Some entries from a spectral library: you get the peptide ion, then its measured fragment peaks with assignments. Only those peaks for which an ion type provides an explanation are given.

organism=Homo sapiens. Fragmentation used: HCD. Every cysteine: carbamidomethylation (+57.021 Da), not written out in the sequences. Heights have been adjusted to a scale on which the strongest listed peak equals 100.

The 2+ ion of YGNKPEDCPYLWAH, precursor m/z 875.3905
1595.686:9 "b13 13C"
1594.686:7 "b13"
1337.577:9 "b11"
1287.555:60 "y10"
1224.505:6 "b10"
946.427:8 "y7"
866.889:8 "precursor-NH3 2+"
804.349:8 "b7"
786.383:5 "y6"
463.228:5 "b4"
446.206:18 "b4-NH3"
413.192:28 "y3"
335.135:20 "b3"
300.166:7 "GNK internal"
243.145:18 "NK internal"
227.114:48 "y2"
159.092:18 "Imm-W"
156.077:100 "y1"
136.076:23 "Imm-Y"
110.072:39 "Imm-H"
Estimated probability: 99%

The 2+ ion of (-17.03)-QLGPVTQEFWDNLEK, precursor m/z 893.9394
1309.610:15 "y10"
1208.558:7 "y9"
1080.503:16 "y8"
951.458:31 "y7"
836.415:9 "b8"
804.390:32 "y6"
618.310:43 "y5"
579.314:21 "b6"
561.304:13 "b6-H2O"
529.241:7 "WDNL internal"
506.226:9 "TQEF internal"
503.283:47 "y4"
486.257:10 "y4-NH3"
478.266:25 "b5"
450.272:100 "a5"
449.182:8 "FWD internal"
416.157:23 "WDN internal"
405.178:11 "QEF internal"
389.240:18 "y3"
379.198:35 "b4"
359.157:40 "TQE internal"
355.198:19 "GPVT internal"
351.203:34 "a4"
343.162:12 "DNL internal"
298.177:30 "PVT internal"
280.166:28 "PVT-H2O internal"
276.156:33 "y2"
258.145:36 "y2-H2O"
254.150:16 "a3"
225.124:14 "b2"
197.129:24 "a2"
159.092:53 "Imm-W"
147.113:58 "y1"
130.086:37 "y1-NH3"
129.102:39 "y1-H2O"
120.081:40 "Imm-F"
Estimated probability: 99%

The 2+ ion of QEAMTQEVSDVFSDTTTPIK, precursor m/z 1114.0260
1898.903:12 "y17"
1767.866:17 "y16"
1666.819:18 "y15"
1538.754:30 "y14"
1520.746:13 "y14-H2O"
1409.713:39 "y13"
1310.645:71 "y12"
1223.620:20 "y11"
1108.583:30 "y10"
1009.518:31 "y9"
899.398:11 "b8-H2O"
862.448:29 "y8"
801.311:25 "b7-NH3"
800.324:16 "b7-H2O"
775.425:10 "y7"
660.391:40 "y6"
561.235:13 "b5"
559.345:14 "y5"
544.207:27 "b5-NH3"
543.221:10 "b5-H2O"
490.196:16 "MTQE internal"
460.186:12 "b4"
458.297:31 "y4"
458.226:11 "TQEV internal"
443.159:9 "b4-NH3"
442.174:8 "b4-H2O"
359.156:23 "TQE internal"
357.249:90 "y3"
357.177:11 "QEV internal"
339.238:7 "y3-H2O"
329.146:100 "b3"
312.119:50 "b3-NH3"
311.136:24 "b3-H2O"
304.133:9 "AMT internal"
286.122:7 "AMT-H2O internal"
260.197:9 "y2"
258.108:62 "b2"
241.082:25 "b2-NH3"
240.098:19 "b2-H2O"
233.095:11 "MT internal"
230.113:41 "a2"
215.086:10 "MT-H2O internal"
211.144:16 "PI internal"
183.150:15 "PI-CO internal"
147.113:11 "y1"
130.086:9 "y1-NH3"
129.102:9 "y1-H2O"
Estimated probability: 99%